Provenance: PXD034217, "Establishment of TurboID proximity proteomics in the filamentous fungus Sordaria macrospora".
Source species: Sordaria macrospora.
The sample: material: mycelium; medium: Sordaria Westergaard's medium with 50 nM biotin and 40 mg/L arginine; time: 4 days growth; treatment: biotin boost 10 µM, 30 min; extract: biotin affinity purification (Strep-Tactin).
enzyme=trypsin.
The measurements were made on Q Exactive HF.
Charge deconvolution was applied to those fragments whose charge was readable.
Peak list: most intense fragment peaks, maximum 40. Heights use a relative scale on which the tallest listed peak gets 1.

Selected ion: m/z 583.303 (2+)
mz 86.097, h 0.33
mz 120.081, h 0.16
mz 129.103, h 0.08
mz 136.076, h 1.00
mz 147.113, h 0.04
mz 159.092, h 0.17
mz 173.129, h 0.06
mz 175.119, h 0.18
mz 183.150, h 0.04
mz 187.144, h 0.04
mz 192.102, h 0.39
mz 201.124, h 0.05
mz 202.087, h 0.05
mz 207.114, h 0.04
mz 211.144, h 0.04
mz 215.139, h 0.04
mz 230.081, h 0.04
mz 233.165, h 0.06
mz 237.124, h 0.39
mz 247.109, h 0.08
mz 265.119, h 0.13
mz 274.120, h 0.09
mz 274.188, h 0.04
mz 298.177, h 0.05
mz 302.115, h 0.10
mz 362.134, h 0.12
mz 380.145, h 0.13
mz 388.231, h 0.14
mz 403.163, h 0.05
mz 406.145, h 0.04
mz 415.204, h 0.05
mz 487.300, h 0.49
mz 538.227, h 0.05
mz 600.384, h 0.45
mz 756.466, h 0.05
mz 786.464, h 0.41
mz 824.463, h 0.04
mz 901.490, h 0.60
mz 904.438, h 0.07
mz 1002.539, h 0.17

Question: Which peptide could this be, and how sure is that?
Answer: YTDWIVNVR, 99%

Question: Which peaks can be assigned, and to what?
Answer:
- 86.097: imm(L/I)
- 136.076: imm(Y)
- 159.092: imm(W)
- 175.119: y1+
- 237.124: a2+
- 247.109: b2-H2O+
- 265.119: b2+
- 274.120: int(DW-CO)
- 274.188: y2+
- 302.115: int(DW)
- 362.134: b3-H2O+
- 380.145: b3+
- 388.231: y3+
- 403.163: int(TDW)
- 487.300: y4+
- 600.384: y5+
- 786.464: y6+
- 901.490: y7+
- 1002.539: y8+

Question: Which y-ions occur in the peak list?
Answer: y1, y2, y3, y4, y5, y6, y7 and y8.

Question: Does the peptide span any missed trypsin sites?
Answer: Missed sites: 0.

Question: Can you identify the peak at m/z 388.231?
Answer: The identity of the m/z 388.231 peak is y3+: the last 3 residues (NVR), charge 1+.